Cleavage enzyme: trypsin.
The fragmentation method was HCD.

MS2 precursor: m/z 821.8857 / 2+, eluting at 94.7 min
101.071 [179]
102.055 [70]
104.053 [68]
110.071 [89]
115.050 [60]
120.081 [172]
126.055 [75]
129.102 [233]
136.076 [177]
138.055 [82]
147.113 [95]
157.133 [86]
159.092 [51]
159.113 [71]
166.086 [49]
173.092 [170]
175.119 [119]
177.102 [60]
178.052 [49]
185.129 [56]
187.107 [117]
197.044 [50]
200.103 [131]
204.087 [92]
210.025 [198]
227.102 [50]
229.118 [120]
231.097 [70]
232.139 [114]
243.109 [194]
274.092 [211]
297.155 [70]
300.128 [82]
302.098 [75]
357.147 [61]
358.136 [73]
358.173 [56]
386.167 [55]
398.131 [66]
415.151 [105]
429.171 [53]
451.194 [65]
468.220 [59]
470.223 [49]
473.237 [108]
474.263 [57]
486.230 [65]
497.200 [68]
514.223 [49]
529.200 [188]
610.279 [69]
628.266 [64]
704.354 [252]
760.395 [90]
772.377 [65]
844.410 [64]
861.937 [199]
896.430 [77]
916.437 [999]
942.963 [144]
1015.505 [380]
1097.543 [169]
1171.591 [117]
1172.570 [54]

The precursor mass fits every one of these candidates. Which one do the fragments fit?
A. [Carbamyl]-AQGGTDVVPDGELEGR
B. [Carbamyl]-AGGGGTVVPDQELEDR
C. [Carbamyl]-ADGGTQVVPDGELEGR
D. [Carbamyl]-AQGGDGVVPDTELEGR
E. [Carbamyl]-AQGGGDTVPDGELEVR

Pick D, [Carbamyl]-AQGGDGVVPDTELEGR. Compare the matched b and y ions: 7 for A, 2 for B, 4 for C, 13 for D and 6 for E.

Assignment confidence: 99%
Peak annotations: y8 = 916.437; y9 = 1015.505; y6 = 704.354; b2 = 243.109; b6 = 529.200; imm(Q) = 101.071; y10-NH3 = 1097.543; y1 = 175.119; y11 = 1171.591; y2 = 232.139; b3 = 300.128; int. QGGD = 358.136; imm(E) = 102.055; b7 = 628.266; b4 = 357.147; b1 = 115.050; y4 = 474.263